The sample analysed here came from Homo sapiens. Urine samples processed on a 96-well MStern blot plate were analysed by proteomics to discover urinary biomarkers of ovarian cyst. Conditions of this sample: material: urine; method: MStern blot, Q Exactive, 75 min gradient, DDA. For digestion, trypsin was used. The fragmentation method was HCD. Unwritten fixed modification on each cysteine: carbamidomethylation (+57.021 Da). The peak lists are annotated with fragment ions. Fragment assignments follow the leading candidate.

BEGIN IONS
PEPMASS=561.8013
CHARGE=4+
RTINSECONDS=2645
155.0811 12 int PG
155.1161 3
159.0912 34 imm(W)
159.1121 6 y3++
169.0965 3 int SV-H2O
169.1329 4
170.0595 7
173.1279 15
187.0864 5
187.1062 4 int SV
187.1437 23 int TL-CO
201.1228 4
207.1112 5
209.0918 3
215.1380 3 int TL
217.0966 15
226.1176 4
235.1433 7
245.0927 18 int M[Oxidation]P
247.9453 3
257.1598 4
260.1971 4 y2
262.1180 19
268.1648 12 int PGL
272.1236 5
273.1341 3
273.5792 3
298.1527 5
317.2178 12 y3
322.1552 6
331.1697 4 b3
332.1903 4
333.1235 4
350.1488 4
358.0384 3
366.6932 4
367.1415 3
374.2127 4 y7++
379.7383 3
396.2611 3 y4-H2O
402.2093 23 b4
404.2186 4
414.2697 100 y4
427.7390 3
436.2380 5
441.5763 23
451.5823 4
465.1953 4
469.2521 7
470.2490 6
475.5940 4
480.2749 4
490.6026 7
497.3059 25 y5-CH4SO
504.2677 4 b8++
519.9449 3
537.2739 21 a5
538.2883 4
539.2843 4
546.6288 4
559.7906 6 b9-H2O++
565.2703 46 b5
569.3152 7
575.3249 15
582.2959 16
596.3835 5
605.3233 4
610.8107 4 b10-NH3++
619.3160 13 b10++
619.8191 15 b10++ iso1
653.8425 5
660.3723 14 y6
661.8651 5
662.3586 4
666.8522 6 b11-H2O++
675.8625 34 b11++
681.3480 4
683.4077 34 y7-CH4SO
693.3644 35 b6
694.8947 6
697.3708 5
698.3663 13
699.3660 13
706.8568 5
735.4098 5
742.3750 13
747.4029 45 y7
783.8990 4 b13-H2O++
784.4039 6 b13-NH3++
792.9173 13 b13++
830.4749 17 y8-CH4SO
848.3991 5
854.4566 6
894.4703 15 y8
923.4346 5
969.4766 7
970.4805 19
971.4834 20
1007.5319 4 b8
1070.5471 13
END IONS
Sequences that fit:
* RSSAYKWKETLFSVM[Oxidation]PGLK - high
Modifications: oxidation on M15
Elemental formula: C103H162N26O28S
Backbone bonds with an ion: 12 of 18
Organism: Homo sapiens
Observed mass: 2243.176 Da